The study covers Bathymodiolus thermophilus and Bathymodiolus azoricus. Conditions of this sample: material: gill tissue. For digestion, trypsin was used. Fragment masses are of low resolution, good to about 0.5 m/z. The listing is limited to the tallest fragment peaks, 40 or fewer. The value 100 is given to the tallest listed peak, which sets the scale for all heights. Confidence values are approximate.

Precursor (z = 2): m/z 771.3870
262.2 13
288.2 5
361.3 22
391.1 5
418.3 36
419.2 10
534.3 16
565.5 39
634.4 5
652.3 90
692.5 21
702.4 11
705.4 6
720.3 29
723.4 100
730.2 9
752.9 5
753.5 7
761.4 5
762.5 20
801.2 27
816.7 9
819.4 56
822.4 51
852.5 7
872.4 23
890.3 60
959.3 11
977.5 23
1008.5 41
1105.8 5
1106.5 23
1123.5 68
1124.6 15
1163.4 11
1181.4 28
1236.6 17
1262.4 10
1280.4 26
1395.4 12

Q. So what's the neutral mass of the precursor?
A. 1540.759 Da [(m/z − 1.00728) × 2].

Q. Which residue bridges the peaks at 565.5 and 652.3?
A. Measured gap 86.8 versus residue mass 87.0: a match to serine (S).

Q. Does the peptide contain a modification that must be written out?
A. No, none.

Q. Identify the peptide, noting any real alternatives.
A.
* ASFIDWVASFGVDK (confidence 99%)

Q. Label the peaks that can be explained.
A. 262.2 = y2, 288.2 = b3-H2O, 361.3 = y3, 391.1 = a4, 418.3 = y4, 419.2 = b4, 534.3 = b5, 565.5 = y5, 634.4 = y6-H2O, 652.3 = y6, 692.5 = y12^2, 702.4 = b6-H2O, 705.4 = y7-H2O, 720.3 = b6, 723.4 = y7, 762.5 = prec-H2O^2, 819.4 = b7, 822.4 = y8, 872.4 = b8-H2O, 890.3 = b8, 977.5 = b9, 1008.5 = y9, 1106.5 = y10-NH3 or b10-H2O, 1123.5 = y10, 1124.6 = b10, 1236.6 = y11

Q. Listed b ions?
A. b4, b5, b6, b7, b8, b9 and b10.

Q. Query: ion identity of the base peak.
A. At m/z 723.4: y7, corresponding to the last 7 residues (ASFGVDK), charge 1+.